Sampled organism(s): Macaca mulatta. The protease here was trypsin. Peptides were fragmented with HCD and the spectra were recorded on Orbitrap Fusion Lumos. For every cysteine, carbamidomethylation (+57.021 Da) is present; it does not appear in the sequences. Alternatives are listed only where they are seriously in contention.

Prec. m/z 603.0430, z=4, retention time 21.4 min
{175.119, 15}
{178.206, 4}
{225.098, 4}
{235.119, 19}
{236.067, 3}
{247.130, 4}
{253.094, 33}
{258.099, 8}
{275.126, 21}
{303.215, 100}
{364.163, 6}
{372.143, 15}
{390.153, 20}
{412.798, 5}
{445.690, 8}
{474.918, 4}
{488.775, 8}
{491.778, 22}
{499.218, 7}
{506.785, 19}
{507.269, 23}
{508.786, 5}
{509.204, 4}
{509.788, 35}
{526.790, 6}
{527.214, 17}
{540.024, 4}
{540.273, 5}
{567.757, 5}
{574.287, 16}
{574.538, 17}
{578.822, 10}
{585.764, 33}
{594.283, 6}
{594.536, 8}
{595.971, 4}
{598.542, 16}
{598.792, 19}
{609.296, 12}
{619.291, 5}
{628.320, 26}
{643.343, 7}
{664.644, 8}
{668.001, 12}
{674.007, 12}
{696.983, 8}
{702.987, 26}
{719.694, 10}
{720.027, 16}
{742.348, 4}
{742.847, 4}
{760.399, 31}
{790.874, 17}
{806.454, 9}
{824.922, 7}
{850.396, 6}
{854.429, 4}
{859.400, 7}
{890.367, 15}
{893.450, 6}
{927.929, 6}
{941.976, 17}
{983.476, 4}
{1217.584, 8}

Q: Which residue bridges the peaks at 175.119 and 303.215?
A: Between the peaks lies a gap of 128.096, matching lysine (K), for which the residue mass is 128.095.

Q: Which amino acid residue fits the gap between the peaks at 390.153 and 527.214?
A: Between the peaks lies a gap of 137.061, matching histidine (H), for which the residue mass is 137.059.

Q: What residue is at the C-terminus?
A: R, that is, arginine.

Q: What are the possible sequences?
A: DHHHPHEPHEHGRPPPPDKR
Match confidence: 0.99
Runners-up: none in contention

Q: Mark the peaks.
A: 175.119 y1, 303.215 y2, 806.454 y7, 578.822 y10++, 643.343 y11++, 474.918 y12+++, 760.399 y13++, 507.269 y13+++, 824.922 y14++, 893.450 y15++, 595.971 y15+++, 941.976 y16++, 628.320 y16+++, 674.007 y17+++, 719.694 y18+++, 540.024 y18++++, 574.287 y19++++, 253.094 b2, 390.153 b3, 527.214 b4, 890.367 b7, 445.690 b7++, 664.644 b17+++, 702.987 b18+++, 372.143 b3-H2O, 509.204 b4-H2O, 225.098 a2, 499.218 a4, 598.542 prec-H2O++++, 598.792 prec-NH3++++, 235.119 int(HP), 247.130 int(HH-CO), 275.126 int(HH), 364.163 int(PHE), 540.273 y18++++ isotope, 574.538 y19++++ isotope, 720.027 y18+++ isotope